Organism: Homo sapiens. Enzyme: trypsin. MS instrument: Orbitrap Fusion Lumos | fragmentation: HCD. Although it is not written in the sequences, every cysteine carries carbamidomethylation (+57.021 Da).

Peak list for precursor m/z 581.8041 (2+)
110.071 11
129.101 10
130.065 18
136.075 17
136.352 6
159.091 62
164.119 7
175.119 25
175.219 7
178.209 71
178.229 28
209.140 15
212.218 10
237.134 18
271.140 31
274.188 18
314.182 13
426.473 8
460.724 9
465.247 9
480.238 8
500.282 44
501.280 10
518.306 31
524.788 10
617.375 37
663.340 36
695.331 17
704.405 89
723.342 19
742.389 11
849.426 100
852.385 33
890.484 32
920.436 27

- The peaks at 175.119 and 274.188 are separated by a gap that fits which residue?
  A gap of 99.069 fits valine (V), residue mass 99.068.

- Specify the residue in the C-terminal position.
  R, that is, arginine.

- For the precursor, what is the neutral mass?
  1161.594 Da, i.e. (m/z − 1.00728) × 2.

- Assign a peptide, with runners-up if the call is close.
  1) AK[GG]WYPEVR, probability 99%

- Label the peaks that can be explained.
  136.075  immonium Y
159.091  immonium W
175.119  y1
274.188  y2
314.182  b2
500.282  y4
663.340  y5
849.426  y6

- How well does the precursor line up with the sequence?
  We calculate m/z 581.8038, so the error is +0.5 ppm.